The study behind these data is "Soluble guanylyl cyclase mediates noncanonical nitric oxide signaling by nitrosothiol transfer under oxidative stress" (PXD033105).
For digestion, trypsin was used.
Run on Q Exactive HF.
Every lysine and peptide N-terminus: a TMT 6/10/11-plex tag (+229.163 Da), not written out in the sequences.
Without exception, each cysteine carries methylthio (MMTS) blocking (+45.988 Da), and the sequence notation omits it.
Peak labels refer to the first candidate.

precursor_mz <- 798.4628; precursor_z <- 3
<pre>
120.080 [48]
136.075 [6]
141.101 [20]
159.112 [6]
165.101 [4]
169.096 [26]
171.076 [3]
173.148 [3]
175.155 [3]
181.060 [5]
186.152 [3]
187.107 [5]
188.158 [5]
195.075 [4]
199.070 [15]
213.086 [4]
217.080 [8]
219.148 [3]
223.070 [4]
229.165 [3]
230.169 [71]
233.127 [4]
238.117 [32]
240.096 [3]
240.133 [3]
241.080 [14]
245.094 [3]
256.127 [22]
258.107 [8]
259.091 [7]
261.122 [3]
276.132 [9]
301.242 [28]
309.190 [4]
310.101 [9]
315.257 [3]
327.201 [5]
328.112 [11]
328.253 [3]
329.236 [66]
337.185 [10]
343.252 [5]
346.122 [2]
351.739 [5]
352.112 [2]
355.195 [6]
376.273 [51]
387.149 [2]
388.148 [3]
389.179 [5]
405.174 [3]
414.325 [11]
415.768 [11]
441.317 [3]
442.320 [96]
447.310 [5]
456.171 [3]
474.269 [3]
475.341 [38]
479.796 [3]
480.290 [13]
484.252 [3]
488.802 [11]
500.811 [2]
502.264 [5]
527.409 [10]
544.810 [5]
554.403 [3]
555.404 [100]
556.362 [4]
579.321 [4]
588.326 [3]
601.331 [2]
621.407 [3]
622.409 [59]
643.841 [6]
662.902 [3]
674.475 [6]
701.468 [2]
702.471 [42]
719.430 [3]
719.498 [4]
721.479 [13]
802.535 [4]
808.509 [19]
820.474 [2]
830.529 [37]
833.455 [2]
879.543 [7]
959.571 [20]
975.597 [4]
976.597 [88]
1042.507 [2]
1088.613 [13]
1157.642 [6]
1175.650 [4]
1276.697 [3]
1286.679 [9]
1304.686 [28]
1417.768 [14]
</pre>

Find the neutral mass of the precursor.
Taking the proton mass 1.00728 off the m/z and then multiplying by 3 gives 2392.367 Da.

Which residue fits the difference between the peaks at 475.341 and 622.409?
Measured gap 147.068 versus residue mass 147.068: a match to phenylalanine (F).

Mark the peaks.
y1 +K 376.273 | y2 +V 475.341 | y3 +F 622.409 | y4 +V 721.479 | y5 +S 808.509 | y6 +A 879.543 | y7 +P 976.597 | y7(2+) 488.802 | b1 +V 329.236 | b2 +L 442.320 | b3 +I 555.404 | b4 +F 702.471 | b5 +Q 830.529 | b6 +E 959.571 | b7 +E 1088.613 | b8 +S 1175.650 | b9 +E 1304.686 | b10 +I 1417.768 | y7-18(2+) 479.796 | y7-17(2+) 480.290 | b8-18 1157.642 | b9-18 1286.679 | a1 301.242 | a2 414.325 | a3 527.409 | a4 674.475 | a5 802.535 | a9 1276.697 | internal-PA-28 141.101 | internal-SV-28 159.112 | internal-PA 169.096 | internal-SV 187.107 | internal-ES-18 199.070 | internal-ES 217.080 | internal-PAS-18 238.117 | internal-QE-18 240.096 | internal-EE-18 241.080 | internal-PAS 256.127 | internal-QE 258.107 | internal-EE 259.091 | internal-FQ 276.132 | internal-EES-18 328.112 | internal-EES 346.122 | internal-PASV 355.195 | internal-QEE 387.149 | internal-FQE 405.174 | internal-PASVF 502.264 | internal-PASVFV 601.331 | F immonium 120.080 | tag ion 230.169

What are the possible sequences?
VLIFQEESEIPASVFVK - very strong